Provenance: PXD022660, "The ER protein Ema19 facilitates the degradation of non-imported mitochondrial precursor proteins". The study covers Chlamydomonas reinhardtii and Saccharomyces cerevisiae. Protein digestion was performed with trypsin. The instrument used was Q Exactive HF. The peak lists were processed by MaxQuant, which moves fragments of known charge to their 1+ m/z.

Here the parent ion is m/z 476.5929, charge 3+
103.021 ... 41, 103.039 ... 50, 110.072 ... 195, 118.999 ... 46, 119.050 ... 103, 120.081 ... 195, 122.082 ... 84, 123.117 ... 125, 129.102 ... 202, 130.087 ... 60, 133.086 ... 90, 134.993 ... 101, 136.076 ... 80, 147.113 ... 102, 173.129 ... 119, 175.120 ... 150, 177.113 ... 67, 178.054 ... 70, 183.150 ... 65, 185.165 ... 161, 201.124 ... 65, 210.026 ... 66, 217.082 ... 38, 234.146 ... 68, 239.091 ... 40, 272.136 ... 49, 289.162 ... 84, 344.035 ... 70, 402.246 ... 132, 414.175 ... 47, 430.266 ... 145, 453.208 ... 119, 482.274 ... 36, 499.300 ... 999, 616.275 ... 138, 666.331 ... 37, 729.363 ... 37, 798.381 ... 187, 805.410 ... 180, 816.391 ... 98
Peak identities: 175.120 = y1; 289.162 = y2; 402.246 = y3; 499.300 = y4; 217.082 = b2; 453.208 = b4; 616.275 = b5; 729.363 = b6; 816.391 = b7; 272.136 = y2-NH3; 482.274 = y4-NH3; 798.381 = b7-H2O; 173.129 = IS-CO internal; 201.124 = IS internal; 110.072 = immonium H; 136.076 = immonium Y
Call: SEVHYISIPLNR
Posterior probability: 99%
PTMs: none | Molecular formula: C64H102N18O19 | Theoretical neutral mass: 1426.7569 Da | Share of listed intensity explained: 53% | Cleavages seen: 9 of 11 | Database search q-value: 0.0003 | From protein: Vacuolar amino acid transporter 1 (AVT1, P47082) | Protein positions: 15-26 | Protein's organism: Saccharomyces cerevisiae